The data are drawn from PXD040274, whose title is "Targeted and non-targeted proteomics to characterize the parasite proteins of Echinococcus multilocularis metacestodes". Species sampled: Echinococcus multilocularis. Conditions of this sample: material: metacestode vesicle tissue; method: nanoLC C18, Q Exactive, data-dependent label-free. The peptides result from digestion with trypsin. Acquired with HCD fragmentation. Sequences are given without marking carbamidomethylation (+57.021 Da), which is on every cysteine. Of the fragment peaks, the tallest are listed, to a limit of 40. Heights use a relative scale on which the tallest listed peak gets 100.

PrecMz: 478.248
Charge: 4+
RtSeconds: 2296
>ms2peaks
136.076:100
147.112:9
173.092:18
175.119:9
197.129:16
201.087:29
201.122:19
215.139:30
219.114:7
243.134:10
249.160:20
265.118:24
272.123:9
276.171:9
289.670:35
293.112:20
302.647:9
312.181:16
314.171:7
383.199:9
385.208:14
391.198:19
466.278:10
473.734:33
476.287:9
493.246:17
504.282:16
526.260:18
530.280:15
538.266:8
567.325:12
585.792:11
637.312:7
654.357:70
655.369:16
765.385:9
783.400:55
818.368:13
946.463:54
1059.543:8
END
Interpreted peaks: 136.076 imm. Y; 147.112 y1; 173.092 int. AE-CO; 201.087 int. AE; 215.139 int. EI-CO; 219.114 int. FA; 243.134 int. EI; 265.118 int. TY; 276.171 b2; 293.112 int. YE; 314.171 int. AEI; 383.199 y6-H2O++; 391.198 b3; 466.278 y3; 473.734 y7++; 476.287 a4; 504.282 b4; 530.280 y8++; 567.325 y4; 585.792 y9-H2O++; 654.357 y5; 765.385 y6-H2O; 783.400 y6; 946.463 y7; 1059.543 y8
Rank 1: FKDIFAEIYESTYRK, confident, 99%
Intensity explained: 72%
Precursor neutral mass: 1908.963 Da
Order not fixed by the main ion series: F1-K2, F5-E7, Y13-R14